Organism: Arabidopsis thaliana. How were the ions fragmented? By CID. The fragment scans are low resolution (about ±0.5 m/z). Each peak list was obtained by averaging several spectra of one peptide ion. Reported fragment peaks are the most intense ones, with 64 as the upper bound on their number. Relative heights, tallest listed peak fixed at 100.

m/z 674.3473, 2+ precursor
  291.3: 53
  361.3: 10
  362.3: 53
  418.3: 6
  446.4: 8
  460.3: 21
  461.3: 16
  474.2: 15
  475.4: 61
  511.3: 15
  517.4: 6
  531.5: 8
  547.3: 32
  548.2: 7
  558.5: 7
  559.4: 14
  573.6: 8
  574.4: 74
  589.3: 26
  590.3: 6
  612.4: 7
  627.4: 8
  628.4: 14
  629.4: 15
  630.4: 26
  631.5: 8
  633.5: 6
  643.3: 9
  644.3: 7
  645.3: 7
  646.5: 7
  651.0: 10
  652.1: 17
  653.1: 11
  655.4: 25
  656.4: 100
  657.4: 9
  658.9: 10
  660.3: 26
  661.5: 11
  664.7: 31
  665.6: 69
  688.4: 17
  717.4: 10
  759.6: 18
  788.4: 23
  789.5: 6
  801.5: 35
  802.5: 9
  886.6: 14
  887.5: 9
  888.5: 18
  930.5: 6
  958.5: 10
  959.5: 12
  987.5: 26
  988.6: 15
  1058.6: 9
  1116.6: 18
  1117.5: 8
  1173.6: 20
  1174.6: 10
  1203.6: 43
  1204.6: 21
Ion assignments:
361.3: b2
418.3: b3
460.3: y4
547.3: b4
548.2: b4 iso1
589.3: y5
590.3: y5 iso1
660.3: b5
665.6: precursor-H2O^2+
688.4: y6
759.6: b6
801.5: y7
802.5: y7 iso1
888.5: b7
930.5: y8
959.5: b8
987.5: y9
988.6: y9 iso1
1058.6: b9
1116.6: y10
1117.5: y10 iso1
1173.6: b10
1174.6: b10 iso1
Likeliest peptide: (itraq4)-SEGELVEAVDR
Confidence in the match: 0.99
Close rivals: none found
Modifications: an iTRAQ 4-plex tag on the N-terminus | Chemical formula: C53[13C]3H94N15[15N]O22 | Theoretical neutral mass: 1346.6800 Da | Explained intensity: 34% | Protein's organism: Arabidopsis thaliana | Order taken from the database: none